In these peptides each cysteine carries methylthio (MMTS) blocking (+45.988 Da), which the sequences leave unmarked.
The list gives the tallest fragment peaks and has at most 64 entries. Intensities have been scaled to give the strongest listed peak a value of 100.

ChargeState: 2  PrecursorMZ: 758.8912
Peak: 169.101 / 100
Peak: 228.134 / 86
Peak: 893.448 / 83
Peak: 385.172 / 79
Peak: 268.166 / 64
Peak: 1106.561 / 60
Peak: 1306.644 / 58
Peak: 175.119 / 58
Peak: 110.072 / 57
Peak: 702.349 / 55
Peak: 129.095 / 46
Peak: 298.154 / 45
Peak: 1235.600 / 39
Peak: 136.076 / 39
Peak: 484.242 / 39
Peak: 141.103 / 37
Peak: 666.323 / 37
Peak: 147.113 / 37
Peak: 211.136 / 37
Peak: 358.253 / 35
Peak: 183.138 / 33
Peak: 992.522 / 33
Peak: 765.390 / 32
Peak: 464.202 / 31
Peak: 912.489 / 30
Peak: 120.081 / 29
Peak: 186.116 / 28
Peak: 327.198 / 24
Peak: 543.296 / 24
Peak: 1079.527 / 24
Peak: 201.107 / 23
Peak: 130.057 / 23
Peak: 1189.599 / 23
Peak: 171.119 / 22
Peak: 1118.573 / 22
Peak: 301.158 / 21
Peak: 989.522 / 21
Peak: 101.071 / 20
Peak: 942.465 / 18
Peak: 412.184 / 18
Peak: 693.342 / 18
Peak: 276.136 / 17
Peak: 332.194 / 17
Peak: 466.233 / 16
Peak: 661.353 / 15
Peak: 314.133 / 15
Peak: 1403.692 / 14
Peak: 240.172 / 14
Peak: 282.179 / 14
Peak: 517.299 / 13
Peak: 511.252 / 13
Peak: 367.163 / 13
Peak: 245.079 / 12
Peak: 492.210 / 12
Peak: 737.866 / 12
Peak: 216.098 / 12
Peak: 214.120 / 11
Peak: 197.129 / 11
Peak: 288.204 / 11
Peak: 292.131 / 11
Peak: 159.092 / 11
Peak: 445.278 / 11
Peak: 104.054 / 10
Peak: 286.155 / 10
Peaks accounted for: y1 +R (175.119); y5 (666.323); y6 +V (765.390); y7 +Q (893.448); y8 +V (992.522); y9 +N (1106.561); y10 +E (1235.600); y11 +A (1306.644); y12 +P (1403.692); y12++ (702.349); b3 +LPA (282.179); y2-H2O (286.155); y12-H2O++ (693.342); internal PAEN (412.184); internal NFTE (492.210); internal PAENV (511.252); Q immonium (101.071); F immonium (120.081)
Candidate sequences: {"LPAENVQVNFTER": "99%"}
Modified residues: none | Molecular formula: C66H105N19O22 | Error: -0.2 ppm | Protein match: Calcyclin-binding protein (CACYBP, A0A8V0YGN9) | Taxon: Gallus gallus | Precursor neutral mass: 1515.768 Da

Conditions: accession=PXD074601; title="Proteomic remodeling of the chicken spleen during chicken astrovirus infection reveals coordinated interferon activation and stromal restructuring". Origin (species): Gallus gallus. Recorded for this sample: strain: specific-pathogen-free White Leghorn; material: spleen; time: 4 days post-infection. For digestion, trypsin was used. Analysis was carried out on Q Exactive.